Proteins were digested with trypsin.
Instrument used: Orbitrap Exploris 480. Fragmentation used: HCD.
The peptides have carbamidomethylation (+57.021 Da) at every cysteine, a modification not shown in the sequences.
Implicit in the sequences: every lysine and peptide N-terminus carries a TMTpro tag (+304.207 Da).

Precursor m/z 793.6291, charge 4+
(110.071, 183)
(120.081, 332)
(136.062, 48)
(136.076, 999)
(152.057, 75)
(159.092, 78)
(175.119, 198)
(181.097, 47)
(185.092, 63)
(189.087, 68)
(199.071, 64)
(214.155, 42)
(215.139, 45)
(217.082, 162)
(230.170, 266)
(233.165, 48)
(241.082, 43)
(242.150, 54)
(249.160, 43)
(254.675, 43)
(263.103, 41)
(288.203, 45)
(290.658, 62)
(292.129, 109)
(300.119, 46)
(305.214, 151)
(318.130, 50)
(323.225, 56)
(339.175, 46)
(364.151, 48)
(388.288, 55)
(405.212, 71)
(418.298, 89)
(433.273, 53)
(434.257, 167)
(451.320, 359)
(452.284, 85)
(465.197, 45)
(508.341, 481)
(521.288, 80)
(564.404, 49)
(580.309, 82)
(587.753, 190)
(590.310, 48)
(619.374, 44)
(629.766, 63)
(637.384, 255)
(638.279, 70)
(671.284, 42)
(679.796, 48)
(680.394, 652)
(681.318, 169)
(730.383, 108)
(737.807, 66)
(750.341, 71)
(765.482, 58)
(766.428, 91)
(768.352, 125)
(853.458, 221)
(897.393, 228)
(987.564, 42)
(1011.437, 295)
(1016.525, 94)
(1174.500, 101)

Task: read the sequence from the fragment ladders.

Precursor m/z 793.6291, charge 4+, neutral mass 3170.487 Da.

y ladder as read from the C-terminus, with water plus a proton (19.018) as the base:
y1 451.320: +432.302 = K(+304.21)
y2 508.341: +57.021 = G
y3 637.384: +129.043 = E
y4 766.428: +129.044 = E
y5 853.458: +87.030 = S
y6 1016.525: +163.067 = Y
The whole peptide (MH+) lies 2154.97 above the last y ion, matching a stretch that the mass alone does not identify

Series: b; read from: N-terminus; start: a proton (1.007):
b1 434.257: +433.250 = E with the terminal +304.21
b2 521.288: +87.031 = S
b3 681.318: +160.030 = C(+57.02)
b4 768.352: +87.034 = S
b5 897.393: +129.041 = E
b6 1011.437: +114.044 = N
b7 1174.500: +163.063 = Y

Between the cleavages of b 1174.500 and y 1016.525, by the precursor mass: 981.48 = a stretch that the mass alone does not identify

Together the steps give ESCSENY(981.48 Da)YSEEGK, with each open stretch written as its mass.

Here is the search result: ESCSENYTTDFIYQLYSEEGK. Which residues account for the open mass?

981.48 = TTDFIYQL (calculated 981.481)
Calculated mass 3170.489 Da; observed 3170.487 Da.

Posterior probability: 0.99
Explained peaks: {"120.081": "Imm-F", "136.076": "Imm-Y", "189.087": "int SE-CO", "199.071": "int SE-H2O", "214.155": "int QL-CO", "217.082": "int SE", "242.150": "int QL", "254.675": "y2²⁺", "263.103": "int DF", "292.129": "int YQ", "300.119": "int TTD-H2O", "305.214": "cleaved tag", "318.130": "int TTD", "364.151": "int TDF", "405.212": "int IYQ", "434.257": "b1", "451.320": "y1", "465.197": "int TTDF", "508.341": "y2", "521.288": "b2", "619.374": "y3-H2O", "637.384": "y3", "681.318": "b3", "750.341": "b4-H2O", "766.428": "y4", "768.352": "b4", "853.458": "y5", "897.393": "b5", "1011.437": "b6", "1016.525": "y6", "1174.500": "b7"}